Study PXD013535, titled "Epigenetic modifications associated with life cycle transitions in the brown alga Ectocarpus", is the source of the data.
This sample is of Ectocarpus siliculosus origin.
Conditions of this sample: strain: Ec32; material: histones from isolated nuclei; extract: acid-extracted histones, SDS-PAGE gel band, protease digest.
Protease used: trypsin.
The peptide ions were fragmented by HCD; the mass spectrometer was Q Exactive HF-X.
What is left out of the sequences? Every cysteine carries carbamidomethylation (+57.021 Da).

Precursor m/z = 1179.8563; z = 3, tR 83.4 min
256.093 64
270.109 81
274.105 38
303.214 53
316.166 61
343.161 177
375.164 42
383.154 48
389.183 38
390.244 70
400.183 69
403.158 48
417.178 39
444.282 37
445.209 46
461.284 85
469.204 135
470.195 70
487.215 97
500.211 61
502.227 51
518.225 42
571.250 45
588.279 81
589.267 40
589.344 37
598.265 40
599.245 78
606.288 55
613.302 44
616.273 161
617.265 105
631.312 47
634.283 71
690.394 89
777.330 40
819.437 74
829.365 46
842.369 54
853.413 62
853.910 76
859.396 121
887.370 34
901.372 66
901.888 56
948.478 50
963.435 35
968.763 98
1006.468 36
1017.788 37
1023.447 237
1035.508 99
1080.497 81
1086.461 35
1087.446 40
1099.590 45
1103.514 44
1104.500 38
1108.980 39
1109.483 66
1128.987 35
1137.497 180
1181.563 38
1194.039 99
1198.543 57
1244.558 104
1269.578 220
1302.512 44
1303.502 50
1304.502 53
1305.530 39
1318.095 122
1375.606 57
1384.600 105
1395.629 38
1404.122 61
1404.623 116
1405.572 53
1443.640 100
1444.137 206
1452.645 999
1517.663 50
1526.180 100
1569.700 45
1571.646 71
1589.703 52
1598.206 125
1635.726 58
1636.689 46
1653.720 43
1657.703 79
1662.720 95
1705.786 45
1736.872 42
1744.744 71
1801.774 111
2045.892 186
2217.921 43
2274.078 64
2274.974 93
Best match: NVEGSFPGDFTLGGNPFGSSWDAM(+31.99)SEETQASKR, very likely
Error: +1.2 ppm
Intensity explained: 70%
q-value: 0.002
Precursor neutral mass: 3536.547 Da
Stretches of unproven order: N1-V2, G14-N15, S20-W21, K32-R33
Fragment annotation: 303.214 (y2), 390.244 (y3), 461.284 (y4), 589.344 (y5), 690.394 (y6), 819.437 (y7), 948.478 (y8), 1035.508 (y9), 1198.543 (y10), 1269.578 (y11), 1384.600 (y12), 1657.703 (y14), 829.365 (y14^2), 1744.744 (y15), 1801.774 (y16), 2045.892 (y18), 1023.447 (y18^2), 1108.980 (y20^2), 1137.497 (y21^2), 1194.039 (y22^2), 1244.558 (y23^2), 1318.095 (y24^2), 1375.606 (y25^2), 1404.122 (y26^2), 1452.645 (y27^2), 1526.180 (y28^2), 1569.700 (y29^2), 1598.206 (y30^2), 1662.720 (y31^2), 343.161 (b3), 400.183 (b4), 487.215 (b5), 634.283 (b6), 1589.703 (b16), 777.330 (y13-NH3^2), 1128.987 (y21-NH3^2), 1443.640 (y27-H2O^2), 1444.137 (y27-NH3^2), 1517.663 (y28-NH3^2), 1653.720 (y31-H2O^2), 383.154 (b4-NH3), 469.204 (b5-H2O), 470.195 (b5-NH3), 616.273 (b6-H2O), 617.265 (b6-NH3), 606.288 (a6), 256.093 (internal EGS-H2O), 270.109 (internal PGD), 274.105 (internal EGS), 389.183 (internal GSFP), 417.178 (internal FPGD), 518.225 (internal PGDFT), 631.312 (internal PGDFTL), 1109.483 (y20^2 isotope), 1404.623 (y26^2 isotope)